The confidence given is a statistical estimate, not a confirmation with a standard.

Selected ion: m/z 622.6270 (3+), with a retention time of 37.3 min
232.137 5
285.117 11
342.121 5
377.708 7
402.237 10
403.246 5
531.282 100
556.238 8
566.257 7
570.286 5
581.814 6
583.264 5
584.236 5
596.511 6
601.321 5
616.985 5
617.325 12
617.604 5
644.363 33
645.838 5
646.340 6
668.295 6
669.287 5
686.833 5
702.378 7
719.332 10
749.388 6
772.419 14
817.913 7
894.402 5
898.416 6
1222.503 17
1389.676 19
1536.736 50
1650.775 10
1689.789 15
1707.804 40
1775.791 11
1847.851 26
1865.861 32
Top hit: ASGNFDKVDC[Carbamidomethyl]QIEGLGR - almost certain
Calculated mass: 1864.8738 Da
Precursor error: -7.8 ppm
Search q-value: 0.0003
Observed mass: 1864.859 Da
Termini: one end was not made by the enzyme
Peak assignments: y2 (232.14); y7-H2O^2 (377.71); y4 (402.24); y5 (531.28); y6 (644.36); b12^2 (668.30); y12-NH3^2 (686.83); y7 (772.42); b11 (1222.50); y12 (1389.68); y13 (1536.74); y14 (1650.78); y15-H2O (1689.79); y15 (1707.80); p (1865.86)

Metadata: The digestion used trypsin.